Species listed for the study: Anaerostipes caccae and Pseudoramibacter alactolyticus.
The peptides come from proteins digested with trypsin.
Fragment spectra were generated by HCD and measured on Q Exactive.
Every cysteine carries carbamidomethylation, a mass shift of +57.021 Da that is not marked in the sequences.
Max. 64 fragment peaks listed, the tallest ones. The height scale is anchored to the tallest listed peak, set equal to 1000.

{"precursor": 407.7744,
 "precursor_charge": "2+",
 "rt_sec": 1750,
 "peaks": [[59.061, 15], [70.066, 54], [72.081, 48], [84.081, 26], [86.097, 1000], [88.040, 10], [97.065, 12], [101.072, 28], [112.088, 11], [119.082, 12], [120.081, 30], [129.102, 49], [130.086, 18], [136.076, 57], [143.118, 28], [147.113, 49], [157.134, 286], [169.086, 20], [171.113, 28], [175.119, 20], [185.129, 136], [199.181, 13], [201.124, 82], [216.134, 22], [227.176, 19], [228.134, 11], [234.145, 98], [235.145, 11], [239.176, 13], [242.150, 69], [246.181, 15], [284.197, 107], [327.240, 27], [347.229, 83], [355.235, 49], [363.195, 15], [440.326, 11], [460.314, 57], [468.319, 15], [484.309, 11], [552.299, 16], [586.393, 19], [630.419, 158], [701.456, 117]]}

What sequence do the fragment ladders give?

The precursor has m/z 407.7744 and charge 2+, which gives a neutral mass of 813.534 Da.

In the y series, reading runs from the C-terminus and begins at water plus a proton (19.018):
y1 147.113: +128.095 = K
y2 234.145: +87.032 = S
y3 347.229: +113.084 = L/I
y4 460.314: +113.085 = L/I
y6 630.419: +170.105 = a gap that could be A + V, or G + L/I
y7 701.456: +71.037 = A
Delta mass, final y ion to intact peptide (MH+): 113.09 = L/I

b series, N-terminal end first, starting from the mass of a proton (1.007):
b2 185.129: +184.122 = a gap that could be A + L/I
b3 242.150: +57.021 = G
b4 355.235: +113.085 = L/I
b5 468.319: +113.084 = L/I
From the last b ion up to MH+ less water: 328.21 = an unresolved gap

The matched peptide reads LAGILLSK and has a calculated mass of 813.532 Da. Telling L from I takes more than these masses.

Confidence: 99%
What each peak is: 84.08 [Imm-K-NH3], 86.10 [Imm-L/I], 129.10 [y1-H2O], 130.09 [y1-NH3], 143.12 [internal GI-CO], 147.11 [y1], 157.13 [a2], 171.11 [internal GI], 185.13 [b2], 199.18 [internal IL-CO], 201.12 [internal LS], 216.13 [y2-H2O], 227.18 [internal IL], 234.15 [y2], 242.15 [b3], 284.20 [internal GIL], 327.24 [a4], 347.23 [y3], 355.24 [b4], 440.33 [a5], 460.31 [y4], 468.32 [b5], 630.42 [y6], 701.46 [y7]